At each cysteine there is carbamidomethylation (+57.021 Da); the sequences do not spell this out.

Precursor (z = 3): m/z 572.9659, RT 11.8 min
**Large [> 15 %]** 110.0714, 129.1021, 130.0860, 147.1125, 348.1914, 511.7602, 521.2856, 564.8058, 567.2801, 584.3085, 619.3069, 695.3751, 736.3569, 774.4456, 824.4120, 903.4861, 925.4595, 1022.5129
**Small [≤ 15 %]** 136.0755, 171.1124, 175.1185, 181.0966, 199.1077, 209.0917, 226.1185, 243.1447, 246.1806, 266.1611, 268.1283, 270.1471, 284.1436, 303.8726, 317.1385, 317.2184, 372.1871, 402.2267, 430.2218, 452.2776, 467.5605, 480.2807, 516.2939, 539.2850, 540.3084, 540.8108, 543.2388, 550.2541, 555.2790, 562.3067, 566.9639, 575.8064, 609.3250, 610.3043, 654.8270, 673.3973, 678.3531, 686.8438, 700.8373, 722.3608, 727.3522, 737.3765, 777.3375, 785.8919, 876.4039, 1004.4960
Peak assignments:
- 147.1125: y(1)
- 246.1806: y(2)
- 317.2184: y(3)
- 480.2807: y(4)
- 609.3250: y(5)
- 737.3765: y(6)
- 824.4120: y(7)
- 925.4595: y(8)
- 1022.5129: y(9)
- 511.7602: y(9)²⁺
- 575.8064: y(10)²⁺
- 317.1385: b(2)
- 430.2218: b(3)
- 567.2801: b(4)
- 284.1436: b(4)²⁺
- 695.3751: b(5)
- 348.1914: b(5)²⁺
- 619.3069: b(10)²⁺
- 700.8373: b(11)²⁺
- 736.3569: b(12)²⁺
- 785.8919: b(13)²⁺
- 129.1021: y(1)-H2O
- 130.0860: y(1)-NH3
- 1004.4960: y(9)-H2O
- 550.2541: b(4)-NH3
- 678.3531: b(5)-NH3
- 610.3043: b(10)-H2O²⁺
- 727.3522: b(12)-H2O²⁺
- 402.2267: a(3)
- 539.2850: a(4)
- 566.9639: prec-H2O³⁺
- 171.1124: internal AV
- 181.0966: internal PT-H2O
- 199.1077: internal PT
- 266.1611: internal HK
- 543.2388: internal PTSQE
- 110.0714: imm(H)
- 136.0755: imm(Y)
Top candidate: RCIHKPTSQEYAVK (confidence 99%)
Mass error: -1.1 ppm
Backbone bonds with an ion: 12 of 13
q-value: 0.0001
Protein: Phosphorylase b kinase gamma catalytic chain, skeletal muscle/heart isoform (PHKG1, Q16816)
Location: 36-49
Measured neutral mass: 1715.876 Da
Residues whose order the peaks leave open: R1-C2

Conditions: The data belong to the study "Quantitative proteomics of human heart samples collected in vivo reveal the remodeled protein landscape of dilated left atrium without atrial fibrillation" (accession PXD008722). The sample was obtained from Homo sapiens. The sample: material: right atrium biopsy; clinical group: mitral valve regurgitation; fraction: 4. Peptides were produced with trypsin as the protease. Spectra were acquired by HCD fragmentation; the instrument was Q Exactive.